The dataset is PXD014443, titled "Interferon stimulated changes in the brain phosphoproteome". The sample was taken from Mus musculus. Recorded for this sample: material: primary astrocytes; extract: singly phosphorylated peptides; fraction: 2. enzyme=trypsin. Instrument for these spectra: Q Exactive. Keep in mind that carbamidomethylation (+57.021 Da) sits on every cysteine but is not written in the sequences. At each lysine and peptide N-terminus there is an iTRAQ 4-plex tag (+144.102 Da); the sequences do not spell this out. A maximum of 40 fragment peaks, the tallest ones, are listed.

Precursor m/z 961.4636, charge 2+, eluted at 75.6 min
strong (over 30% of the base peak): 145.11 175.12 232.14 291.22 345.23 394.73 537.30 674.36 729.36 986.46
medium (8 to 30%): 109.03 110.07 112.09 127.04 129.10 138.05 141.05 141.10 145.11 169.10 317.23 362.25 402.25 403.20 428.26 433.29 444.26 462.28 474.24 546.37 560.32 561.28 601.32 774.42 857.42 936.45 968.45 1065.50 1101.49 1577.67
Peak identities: [(112.09, "imm(R-NH3)"), (141.10, "int(PA-CO)"), (145.11, "whole tag"), (169.10, "int(PA)"), (175.12, "y1"), (232.14, "b1"), (317.23, "a2"), (345.23, "b2"), (403.20, "y4"), (428.26, "b3-H2O"), (474.24, "y5"), (560.32, "b4"), (561.28, "y6"), (674.36, "b5"), (729.36, "y8"), (857.42, "y9"), (936.45, "b7"), (968.45, "y10-H2O"), (986.46, "y10"), (1065.50, "b8"), (1101.49, "y11"), (1577.67, "y15")]
Interpretation: SITNNFDEQPASAGGNR (prob. 99%)
Modified residues: only the fixed ones
Elemental formula: C76[13C]3H124N25[15N]O30
Theoretical neutral mass: 1920.9048 Da
Intensity explained: 63%
Cleavages seen: 12 of 16
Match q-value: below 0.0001
Species: Mus musculus